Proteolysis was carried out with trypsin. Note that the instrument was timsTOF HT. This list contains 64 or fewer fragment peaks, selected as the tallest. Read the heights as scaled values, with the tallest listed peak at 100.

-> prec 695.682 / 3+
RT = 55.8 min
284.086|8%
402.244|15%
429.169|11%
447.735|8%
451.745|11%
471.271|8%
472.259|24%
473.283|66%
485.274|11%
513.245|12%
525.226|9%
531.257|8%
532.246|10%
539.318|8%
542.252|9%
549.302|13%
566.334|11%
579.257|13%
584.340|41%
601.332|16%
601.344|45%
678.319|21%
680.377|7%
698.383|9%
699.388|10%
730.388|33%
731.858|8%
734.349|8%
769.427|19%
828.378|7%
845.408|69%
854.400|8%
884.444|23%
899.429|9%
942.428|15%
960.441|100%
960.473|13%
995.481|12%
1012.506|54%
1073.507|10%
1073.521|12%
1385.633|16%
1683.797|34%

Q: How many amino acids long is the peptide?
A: Residue count: 19.

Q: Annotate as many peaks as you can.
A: y3+ +VQR (402.244), y4+ +A (473.283), y5+ +Q (601.344), y6+ +E (730.388), y7+ +D (845.408), y8+ +D (960.441), y9+ +L (1073.521), b6+ (584.340), b7+ +N (698.383), b8+ +A (769.427), b9+ +D (884.444), b10+ +Q (1012.506), b16+ (1683.797), y7-NH3+ (828.378), y8-H2O+ (942.428), b6-H2O+ (566.334), b7-H2O+ (680.377), b10-NH3+ (995.481), internal NADQ (429.169)

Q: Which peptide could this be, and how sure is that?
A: VGSVQLNADQLDDEQAVQR
ID confidence: almost certain
Alternative assignments: none in contention

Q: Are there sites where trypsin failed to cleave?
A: Missed sites: 0.